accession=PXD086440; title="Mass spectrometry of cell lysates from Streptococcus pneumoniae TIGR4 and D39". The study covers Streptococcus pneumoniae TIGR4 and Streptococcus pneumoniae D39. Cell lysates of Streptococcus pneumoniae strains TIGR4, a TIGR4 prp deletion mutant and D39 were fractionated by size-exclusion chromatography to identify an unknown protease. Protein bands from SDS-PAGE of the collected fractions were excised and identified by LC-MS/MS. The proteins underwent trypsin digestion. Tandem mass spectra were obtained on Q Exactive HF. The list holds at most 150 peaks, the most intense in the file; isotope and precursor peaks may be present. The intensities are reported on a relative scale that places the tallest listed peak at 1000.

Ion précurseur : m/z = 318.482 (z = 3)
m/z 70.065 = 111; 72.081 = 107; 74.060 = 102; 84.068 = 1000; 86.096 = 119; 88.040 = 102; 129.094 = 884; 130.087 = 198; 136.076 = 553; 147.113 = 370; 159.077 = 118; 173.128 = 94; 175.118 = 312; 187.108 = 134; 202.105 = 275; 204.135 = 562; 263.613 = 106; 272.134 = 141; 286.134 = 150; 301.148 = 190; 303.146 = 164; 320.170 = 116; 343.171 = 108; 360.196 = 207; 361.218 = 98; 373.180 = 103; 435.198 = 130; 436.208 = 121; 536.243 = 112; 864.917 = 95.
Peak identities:
| m/z | ion |
|---|---|
| 74.060 | y(1)++ |
| 88.040 | immonium D |
| 130.087 | y(1)-NH3 |
| 136.076 | immonium Y |
| 147.113 | y(1) |
| 187.108 | y(2)-NH3 |
| 204.135 | y(2) |
| 301.148 | y(3)-H2O |
| 303.146 | b(2)-NH3 |
| 320.170 | b(2) |
| 435.198 | b(3) |
First choice: YRDEADGK
P(correct): 90%
Molecular formula: C39H60N12O16; Bonds covered: 4 of 7; Protein: Serine--tRNA ligase (serS, Q04M63); Taxon: Streptococcus pneumoniae; Observed mass: 952.424 Da; Order not shown by the fragments: Y1-R2, E4-D6